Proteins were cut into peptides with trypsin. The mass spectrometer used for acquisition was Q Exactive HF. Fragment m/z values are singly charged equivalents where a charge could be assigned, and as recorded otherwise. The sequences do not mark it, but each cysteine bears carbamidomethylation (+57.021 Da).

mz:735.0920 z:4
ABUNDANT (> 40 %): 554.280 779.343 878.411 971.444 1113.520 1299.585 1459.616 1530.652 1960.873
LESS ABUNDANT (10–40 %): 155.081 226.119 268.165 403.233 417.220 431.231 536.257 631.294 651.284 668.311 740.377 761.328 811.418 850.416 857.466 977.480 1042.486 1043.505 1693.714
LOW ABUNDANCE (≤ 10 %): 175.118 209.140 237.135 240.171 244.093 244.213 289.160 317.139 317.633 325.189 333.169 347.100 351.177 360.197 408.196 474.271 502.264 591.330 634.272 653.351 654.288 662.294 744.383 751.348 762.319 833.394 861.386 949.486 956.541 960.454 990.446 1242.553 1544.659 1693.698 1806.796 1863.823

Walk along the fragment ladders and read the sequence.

The precursor, m/z 735.0920 with charge state 4+, has neutral mass 2936.339 Da.

In the y series, reading runs from the C-terminus and begins at water plus a proton (19.018):
y1 175.118: +156.100 = R
y2 289.160: +114.042 = N
y3 360.197: +71.037 = A
y4 417.220: +57.023 = G
y5 554.280: +137.060 = H
y6 653.351: +99.071 = V
y7 740.377: +87.026 = S
y8 811.418: +71.041 = A
y9 971.444: +160.026 = C(+57.02)
y10 1042.486: +71.042 = A
y11 1113.520: +71.034 = A
y12 1242.553: +129.033 = E
y13 1299.585: +57.032 = G
y14 1459.616: +160.031 = C(+57.02)
y15 1530.652: +71.036 = A
y16 1693.714: +163.062 = Y
y17 1806.796: +113.082 = L/I
y18 1863.823: +57.027 = G
y19 1960.873: +97.050 = P
Delta mass, final y ion to intact peptide (MH+): 976.47 = a gap of unknown composition

Beginning at a proton (1.007), read the b ions from the N-terminus:
b2 237.135: +236.128 = a gap, perhaps H + V
b3 351.177: +114.042 = N
b4 408.196: +57.019 = G
b5 536.257: +128.061 = Q
b6 651.284: +115.027 = D
b7 779.343: +128.059 = Q
b8 878.411: +99.068 = V
b9 977.480: +99.069 = V

So far the sequence reads [236.128]NGQDQVVPGLYACGEAACASVHGANR, with masses in place of the unread parts. Read L as L or I.

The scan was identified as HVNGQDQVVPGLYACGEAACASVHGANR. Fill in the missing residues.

236.128: HV, 236.127 by calculation
Its calculated mass is 2936.341 Da, and the precursor gives 2936.339.

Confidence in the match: high, 99%
Identified fragments: 155.081 [int(PG)] | 175.118 [y1] | 209.140 [a2] | 237.135 [b2] | 244.093 [int(QD)] | 268.165 [int(PGL)] | 289.160 [y2] | 317.139 [b6-H2O^2] | 317.633 [b6-NH3^2] | 333.169 [b3-H2O] | 347.100 [int(CGE)] | 351.177 [b3] | 360.197 [y3] | 408.196 [b4] | 417.220 [y4] | 431.231 [int(PGLY)] | 502.264 [int(PGLYA)] | 536.257 [b5] | 554.280 [y5] | 651.284 [b6] | 653.351 [y6] | 662.294 [int(PGLYAC)] | 740.377 [y7] | 751.348 [a7] | 761.328 [b7-H2O] | 762.319 [b7-NH3] | 779.343 [b7] | 811.418 [y8] | 850.416 [a8] | 861.386 [b8-NH3] | 878.411 [b8] | 949.486 [a9] | 960.454 [b9-NH3] | 971.444 [y9] | 977.480 [b9] | 1042.486 [y10] | 1113.520 [y11] | 1242.553 [y12] | 1299.585 [y13] | 1459.616 [y14] | 1530.652 [y15] | 1693.714 [y16] | 1806.796 [y17] | 1863.823 [y18] | 1960.873 [y19]